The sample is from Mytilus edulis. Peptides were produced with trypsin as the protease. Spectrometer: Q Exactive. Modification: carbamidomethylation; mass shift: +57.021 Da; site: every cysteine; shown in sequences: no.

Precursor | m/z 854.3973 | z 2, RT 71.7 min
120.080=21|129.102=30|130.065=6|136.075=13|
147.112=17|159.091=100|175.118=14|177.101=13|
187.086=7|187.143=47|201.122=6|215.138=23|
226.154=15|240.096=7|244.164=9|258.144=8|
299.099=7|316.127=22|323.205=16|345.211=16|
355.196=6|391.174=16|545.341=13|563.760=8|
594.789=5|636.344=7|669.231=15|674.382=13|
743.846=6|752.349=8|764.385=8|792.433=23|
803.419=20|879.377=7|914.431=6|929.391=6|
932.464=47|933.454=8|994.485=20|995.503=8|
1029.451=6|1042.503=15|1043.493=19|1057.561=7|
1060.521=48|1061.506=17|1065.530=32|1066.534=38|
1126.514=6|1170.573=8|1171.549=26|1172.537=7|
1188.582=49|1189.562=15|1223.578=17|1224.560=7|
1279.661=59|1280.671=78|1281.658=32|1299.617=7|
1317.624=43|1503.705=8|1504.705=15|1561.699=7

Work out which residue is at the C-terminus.
Lysine, K.

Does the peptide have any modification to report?
No, nothing to report.

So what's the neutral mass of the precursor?
It comes to 1706.780 Da, via (m/z − 1.00728) × 2.

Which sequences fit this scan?
#1 GFWEQQEEERIEK - 0.99

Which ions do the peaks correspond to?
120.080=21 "imm F"|129.102=30 "y1-18"|130.065=6 "n/a"|136.075=13 "n/a"|
147.112=17 "y1"|159.091=100 "imm W"|175.118=14 "n/a"|177.101=13 "a2"|
187.086=7 "b2-18"|187.143=47 "n/a"|201.122=6 "n/a"|215.138=23 "n/a"|
226.154=15 "n/a"|240.096=7 "n/a"|244.164=9 "n/a"|258.144=8 "y2-18"|
299.099=7 "n/a"|316.127=22 "internal WE"|323.205=16 "n/a"|345.211=16 "n/a"|
355.196=6 "n/a"|391.174=16 "b3"|545.341=13 "y4"|563.760=8 "n/a"|
594.789=5 "y9^2+"|636.344=7 "n/a"|669.231=15 "n/a"|674.382=13 "y5"|
743.846=6 "y11-17^2+"|752.349=8 "y11^2+"|764.385=8 "n/a"|792.433=23 "n/a"|
803.419=20 "y6"|879.377=7 "n/a"|914.431=6 "n/a"|929.391=6 "n/a"|
932.464=47 "y7"|933.454=8 "n/a"|994.485=20 "n/a"|995.503=8 "n/a"|
1029.451=6 "n/a"|1042.503=15 "y8-18"|1043.493=19 "y8-17"|1057.561=7 "n/a"|
1060.521=48 "y8"|1061.506=17 "n/a"|1065.530=32 "n/a"|1066.534=38 "n/a"|
1126.514=6 "n/a"|1170.573=8 "y9-18"|1171.549=26 "y9-17"|1172.537=7 "n/a"|
1188.582=49 "y9"|1189.562=15 "n/a"|1223.578=17 "n/a"|1224.560=7 "n/a"|
1279.661=59 "n/a"|1280.671=78 "n/a"|1281.658=32 "n/a"|1299.617=7 "y10-18"|
1317.624=43 "y10"|1503.705=8 "y11"|1504.705=15 "n/a"|1561.699=7 "b12"

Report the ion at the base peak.
That's imm W at m/z 159.091, in other words the immonium ion of tryptophan.

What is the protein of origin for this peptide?
Eukaryotic translation initiation factor 3 subunit A (MEDL_7714, A0A8S3QB53), residues 719 to 731 (shared; other genes: 1).

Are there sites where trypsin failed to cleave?
Cleavage was missed after R10, for a total of 1.

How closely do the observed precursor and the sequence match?
The m/z should be 854.4023 in theory, so the error is -5.8 ppm.